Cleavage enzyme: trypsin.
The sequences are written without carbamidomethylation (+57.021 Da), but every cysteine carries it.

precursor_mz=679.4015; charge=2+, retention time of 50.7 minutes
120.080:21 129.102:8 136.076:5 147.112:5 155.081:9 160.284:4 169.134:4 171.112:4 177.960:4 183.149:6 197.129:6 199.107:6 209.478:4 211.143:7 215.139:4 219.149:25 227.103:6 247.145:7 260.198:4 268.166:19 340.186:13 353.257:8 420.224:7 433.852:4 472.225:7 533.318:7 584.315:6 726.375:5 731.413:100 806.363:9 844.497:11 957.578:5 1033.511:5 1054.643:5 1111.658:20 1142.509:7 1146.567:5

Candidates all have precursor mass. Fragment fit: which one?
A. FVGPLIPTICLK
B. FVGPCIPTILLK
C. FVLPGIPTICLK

Option A: FVGPLIPTICLK. Count of matched b and y ions: 10 for A, 6 for B and 8 for C.

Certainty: 99%
Fragment assignments:
mz,ion
147.112,y1
260.198,y2
420.224,y3
533.318,y4
731.413,y6
844.497,y7
957.578,y8
1054.643,y9
1111.658,y10
247.145,b2
129.102,y1-H2O
219.149,a2
155.081,internal GP
171.112,internal PT-CO
183.149,internal PL-CO
197.129,internal TI-H2O
199.107,internal PT
211.143,internal PL
215.139,internal TI
268.166,internal GPL
472.225,internal PTIC
120.080,imm F